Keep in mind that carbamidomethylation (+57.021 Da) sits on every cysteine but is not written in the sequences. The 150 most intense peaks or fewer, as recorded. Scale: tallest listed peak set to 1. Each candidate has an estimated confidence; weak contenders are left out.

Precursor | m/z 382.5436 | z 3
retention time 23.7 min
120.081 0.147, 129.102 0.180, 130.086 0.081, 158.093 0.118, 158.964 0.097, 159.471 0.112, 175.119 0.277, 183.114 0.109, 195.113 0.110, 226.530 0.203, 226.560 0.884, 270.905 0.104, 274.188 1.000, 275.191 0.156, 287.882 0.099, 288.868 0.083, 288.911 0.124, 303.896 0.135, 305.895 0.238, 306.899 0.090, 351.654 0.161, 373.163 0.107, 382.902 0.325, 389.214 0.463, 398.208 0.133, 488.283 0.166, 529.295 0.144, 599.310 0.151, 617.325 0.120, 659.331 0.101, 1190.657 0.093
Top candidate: KGTELEVDVR
Confidence: 99%
Modifications: none; Calculated monoisotopic mass: 1144.6088 Da; Explained intensity: 45%; Observed mass: 1144.609 Da
Annotation: 175.119: y1, 274.188: y2, 389.214: y3, 195.113: y3 2+, 488.283: y4, 617.325: y5, 529.295: b5, 158.093: y1-NH3, 599.310: y5-H2O, 398.208: b4-H2O, 275.191: y2 M+1

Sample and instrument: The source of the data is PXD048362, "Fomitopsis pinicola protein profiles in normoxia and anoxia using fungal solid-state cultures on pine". The specimen is from Fomitopsis pinicola. Proteins were proteolysed with trypsin. MS instrument: Orbitrap Exploris 480.